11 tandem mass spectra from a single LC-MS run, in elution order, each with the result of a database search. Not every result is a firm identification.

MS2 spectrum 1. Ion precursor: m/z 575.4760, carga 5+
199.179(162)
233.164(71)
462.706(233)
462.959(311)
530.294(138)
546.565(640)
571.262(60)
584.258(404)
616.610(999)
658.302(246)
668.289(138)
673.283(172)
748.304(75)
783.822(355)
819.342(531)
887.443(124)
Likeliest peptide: LLQHFGIDTPLAAC(cam)HEHNERDEGGR via the M+1 peak (0.90)
Observed mass: 2872.344 Da (M+1 peak)
Ions assigned:
199.179(162) a2
233.164(71) ?
462.706(233) ?
462.959(311) ?
530.294(138) ?
546.565(640) y14 3+
571.262(60) ?
584.258(404) y15 3+
616.610(999) y16 3+
658.302(246) ?
668.289(138) y11 2+
673.283(172) ?
748.304(75) y12 2+
783.822(355) y13 2+
819.342(531) y14 2+
887.443(124) ?

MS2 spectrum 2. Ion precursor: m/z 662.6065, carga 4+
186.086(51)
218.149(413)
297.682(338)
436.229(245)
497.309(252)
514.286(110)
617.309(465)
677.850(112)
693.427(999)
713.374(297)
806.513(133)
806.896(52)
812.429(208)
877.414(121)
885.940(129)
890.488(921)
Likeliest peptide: SAKPIPVIAGTGANSTAEAVHLTQN(deam)AK (0.75) / SAKPIPVIAGTGANSTAEAVHLTQ(deam)NAK (0.10)
Localization is not certain.
Observed mass: 2646.397 Da
Ions assigned (first sequence):
186.086(51) internal AN
218.149(413) y2
297.682(338) b6 2+
436.229(245) ?
497.309(252) b5
514.286(110) ?
617.309(465) ?
677.850(112) ?
693.427(999) b7
713.374(297) ?
806.513(133) b8
806.896(52) y16 2+
812.429(208) y7
877.414(121) y18-NH3 2+
885.940(129) y18 2+
890.488(921) ?

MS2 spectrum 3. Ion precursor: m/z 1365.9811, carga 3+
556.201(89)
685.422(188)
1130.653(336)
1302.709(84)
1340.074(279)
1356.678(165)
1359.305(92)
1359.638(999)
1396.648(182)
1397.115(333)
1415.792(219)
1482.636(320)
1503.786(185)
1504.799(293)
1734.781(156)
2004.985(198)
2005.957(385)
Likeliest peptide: HSDTDMSSAQELAKFEAEKDNASADIGDVGAAFGPIAVTK via the M+2 peak (0.30) / HSDTDMSSAQEIAKFEAEKDNASADIGDVGAAFGPIAVTK via the M+2 peak (0.30)
Leucine and isoleucine cannot be told apart here.
Observed mass: 4094.921 Da (M+2 peak)
Ions assigned (first sequence):
556.201(89) b5
685.422(188) y7
1130.653(336) y12
1302.709(84) y14
1340.074(279) b25 2+
1356.678(165) ?
1359.305(92) precursor-H2O 3+
1359.638(999) precursor-NH3 3+
1396.648(182) ?
1397.115(333) ?
1415.792(219) y15
1482.636(320) b28 2+
1503.786(185) ?
1504.799(293) ?
1734.781(156) ?
2004.985(198) ?
2005.957(385) ?

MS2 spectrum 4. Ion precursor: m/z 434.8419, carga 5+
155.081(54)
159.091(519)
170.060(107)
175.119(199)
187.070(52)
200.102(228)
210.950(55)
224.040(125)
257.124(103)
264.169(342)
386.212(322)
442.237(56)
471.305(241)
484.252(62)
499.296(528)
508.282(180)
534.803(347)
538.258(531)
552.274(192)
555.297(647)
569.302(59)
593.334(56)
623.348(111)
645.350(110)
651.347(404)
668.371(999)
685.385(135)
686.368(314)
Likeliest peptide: RATGLWLGEAVHFVEKVEK via the M+1 peak (0.90)
Observed mass: 2169.173 Da (M+1 peak)
Ions assigned:
155.081(54) ?
159.091(519) immonium W
170.060(107) ?
175.119(199) ?
187.070(52) ?
200.102(228) ?
210.950(55) ?
224.040(125) ?
257.124(103) ?
264.169(342) ?
386.212(322) b4
442.237(56) ?
471.305(241) a5
484.252(62) b9-NH3 2+
499.296(528) b5
508.282(180) y8 2+
534.803(347) ?
538.258(531) ?
552.274(192) ?
555.297(647) ?
569.302(59) b11-NH3 2+
593.334(56) y10 2+
623.348(111) ?
645.350(110) ?
651.347(404) ?
668.371(999) ?
685.385(135) b6
686.368(314) y12 2+

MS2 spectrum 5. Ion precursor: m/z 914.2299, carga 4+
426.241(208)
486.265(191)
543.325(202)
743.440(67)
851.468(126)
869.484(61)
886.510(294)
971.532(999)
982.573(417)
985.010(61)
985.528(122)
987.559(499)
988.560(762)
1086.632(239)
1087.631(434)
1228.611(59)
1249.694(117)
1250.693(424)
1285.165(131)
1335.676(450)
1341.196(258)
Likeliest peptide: RDNVLAVTLPVDSSYNPDRPNMLLPMSLGPITR via the M+2 peak (0.60)
Observed mass: 3652.890 Da (M+2 peak)
Ions assigned:
426.241(208) b8-H2O 2+
486.265(191) y9 2+
543.325(202) y5
743.440(67) y7
851.468(126) b8-H2O
869.484(61) b8
886.510(294) ?
971.532(999) y9
982.573(417) b9
985.010(61) ?
985.528(122) ?
987.559(499) ?
988.560(762) ?
1086.632(239) ?
1087.631(434) ?
1228.611(59) y22-H2O 2+
1249.694(117) ?
1250.693(424) ?
1285.165(131) ?
1335.676(450) y24 2+
1341.196(258) b24 2+

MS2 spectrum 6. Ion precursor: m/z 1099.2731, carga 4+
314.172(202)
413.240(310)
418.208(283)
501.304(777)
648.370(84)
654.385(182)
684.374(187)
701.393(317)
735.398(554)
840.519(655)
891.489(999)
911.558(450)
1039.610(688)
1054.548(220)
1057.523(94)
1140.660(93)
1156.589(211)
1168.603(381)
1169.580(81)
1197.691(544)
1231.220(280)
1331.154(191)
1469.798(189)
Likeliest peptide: GFNVLGLPC(cam)NQFAGQEPGSEKEIQDFC(cam)SLNYGVSFPLGSK via the M+3 peak (0.45) / GFNVLGLPC(cam)N(deam)QFAGQEPGSEKEIQDFC(cam)SLNYGVSFPLGSK via the M+2 peak (0.05)
Either deamidation, or the instrument picked a heavier isotope.
Observed mass: 4393.063 Da (M+3 peak)
Ions assigned (first sequence):
314.172(202) ?
413.240(310) ?
418.208(283) b4
501.304(777) y5
648.370(84) y6
654.385(182) ?
684.374(187) b7-NH3
701.393(317) b7
735.398(554) y7
840.519(655) ?
891.489(999) y9
911.558(450) ?
1039.610(688) ?
1054.548(220) y10
1057.523(94) ?
1140.660(93) ?
1156.589(211) ?
1168.603(381) y11
1169.580(81) ?
1197.691(544) ?
1231.220(280) ?
1331.154(191) ?
1469.798(189) ?

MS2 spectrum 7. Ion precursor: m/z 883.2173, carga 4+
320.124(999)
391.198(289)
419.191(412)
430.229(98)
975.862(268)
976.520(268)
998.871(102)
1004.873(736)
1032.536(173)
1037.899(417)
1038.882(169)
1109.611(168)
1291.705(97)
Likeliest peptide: GFDVVSGGTQNHLFLLSLIKQ(deam)EISGKDADAALGK (0.20) / GFDVVSGGTQN(deam)HLFLLSLIKQEISGKDADAALGK (0.20) / GFDVVSGGTQNHLFLLSLIKQEISGKDADAALGK via the M+1 peak (0.05) / GFDVVSGGTQ(deam)NHLFLLSLIKQEISGKDADAALGK (0.05)
Observed mass: 3528.840 Da
Ions assigned (first sequence):
320.124(999) b3
391.198(289) a4
419.191(412) b4
430.229(98) ?
975.862(268) y28 3+
976.520(268) ?
998.871(102) ?
1004.873(736) y29 3+
1032.536(173) y11
1037.899(417) y30 3+
1038.882(169) ?
1109.611(168) y21 2+
1291.705(97) y24 2+

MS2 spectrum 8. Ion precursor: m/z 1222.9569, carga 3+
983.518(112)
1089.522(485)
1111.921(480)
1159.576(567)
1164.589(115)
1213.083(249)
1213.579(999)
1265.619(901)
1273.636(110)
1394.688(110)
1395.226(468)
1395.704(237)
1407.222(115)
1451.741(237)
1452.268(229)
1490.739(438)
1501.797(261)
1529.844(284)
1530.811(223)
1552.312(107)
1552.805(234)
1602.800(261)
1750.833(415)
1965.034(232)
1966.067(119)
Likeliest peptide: LLADC(cam)EAHIELPQPLITPYSMLPM(ox)DVQGALANK via the M+2 peak (0.60)
Observed mass: 3665.849 Da (M+2 peak)
Ions assigned:
983.518(112) ?
1089.522(485) ?
1111.921(480) ?
1159.576(567) y11
1164.589(115) ?
1213.083(249) ?
1213.579(999) ?
1265.619(901) b11
1273.636(110) ?
1394.688(110) ?
1395.226(468) ?
1395.704(237) ?
1407.222(115) ?
1451.741(237) ?
1452.268(229) ?
1490.739(438) b13
1501.797(261) ?
1529.844(284) ?
1530.811(223) ?
1552.312(107) ?
1552.805(234) ?
1602.800(261) ?
1750.833(415) y16
1965.034(232) ?
1966.067(119) ?

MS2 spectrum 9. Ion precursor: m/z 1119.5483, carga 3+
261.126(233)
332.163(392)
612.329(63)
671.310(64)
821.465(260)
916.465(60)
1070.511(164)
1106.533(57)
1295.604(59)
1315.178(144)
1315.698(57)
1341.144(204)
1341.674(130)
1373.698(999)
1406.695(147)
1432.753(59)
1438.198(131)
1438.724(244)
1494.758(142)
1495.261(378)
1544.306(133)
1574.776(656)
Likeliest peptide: M(ox)LALAGTPLGMDFAFLDPAPDAC(cam)AAPLGEHLR via the M+2 peak (0.60)
Observed mass: 3355.623 Da (M+2 peak)
Ions assigned:
261.126(233) b2
332.163(392) b3
612.329(63) ?
671.310(64) ?
821.465(260) y7
916.465(60) ?
1070.511(164) ?
1106.533(57) y10-NH3
1295.604(59) ?
1315.178(144) ?
1315.698(57) ?
1341.144(204) y25 2+
1341.674(130) ?
1373.698(999) ?
1406.695(147) y13
1432.753(59) ?
1438.198(131) ?
1438.724(244) ?
1494.758(142) ?
1495.261(378) ?
1544.306(133) ?
1574.776(656) y15

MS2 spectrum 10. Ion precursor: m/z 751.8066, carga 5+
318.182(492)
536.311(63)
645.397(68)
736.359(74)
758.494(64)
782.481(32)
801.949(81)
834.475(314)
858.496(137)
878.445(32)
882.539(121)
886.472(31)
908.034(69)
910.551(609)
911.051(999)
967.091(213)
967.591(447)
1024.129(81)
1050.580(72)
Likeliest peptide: IKINEGTVAAIQHINIVGNNVFDDETLGQLFELK via the M+2 peak (0.55)
Observed mass: 3753.997 Da (M+2 peak)
Ions assigned:
318.182(492) ?
536.311(63) y4
645.397(68) ?
736.359(74) ?
758.494(64) ?
782.481(32) ?
801.949(81) b15 2+
834.475(314) y7
858.496(137) b16 2+
878.445(32) ?
882.539(121) ?
886.472(31) ?
908.034(69) b17 2+
910.551(609) ?
911.051(999) ?
967.091(213) ?
967.591(447) ?
1024.129(81) ?
1050.580(72) b20 2+

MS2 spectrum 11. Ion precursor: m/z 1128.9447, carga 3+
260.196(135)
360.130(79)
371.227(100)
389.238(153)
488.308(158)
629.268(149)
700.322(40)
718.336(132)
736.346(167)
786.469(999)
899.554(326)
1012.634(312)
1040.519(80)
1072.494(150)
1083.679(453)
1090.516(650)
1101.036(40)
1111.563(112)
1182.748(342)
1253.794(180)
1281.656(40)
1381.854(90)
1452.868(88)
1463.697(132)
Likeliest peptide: TTFGELSPAWPESVTDVLAQAVALLGQIVELK via the M+2 peak (0.90)
Observed mass: 3383.812 Da (M+2 peak)
Ions assigned:
260.196(135) y2
360.130(79) ?
371.227(100) y3-H2O
389.238(153) y3
488.308(158) y4
629.268(149) ?
700.322(40) ?
718.336(132) b7-H2O
736.346(167) b7
786.469(999) y7
899.554(326) y8
1012.634(312) y9
1040.519(80) ?
1072.494(150) b10-H2O
1083.679(453) y10
1090.516(650) b10
1101.036(40) ?
1111.563(112) ?
1182.748(342) y11
1253.794(180) y12
1281.656(40) ?
1381.854(90) y13
1452.868(88) y14
1463.697(132) ?

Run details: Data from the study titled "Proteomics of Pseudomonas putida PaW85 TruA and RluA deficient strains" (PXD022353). Sample organism: Pseudomonas putida KT2440. The sample: strain: PaW85 (KT2440 isogenic); material: whole cells; genotype: rluA deletion; medium: M9 glucose + casamino acids; time: mid-log phase. Protein digestion was performed with trypsin. The spectra were recorded on LTQ Orbitrap XL.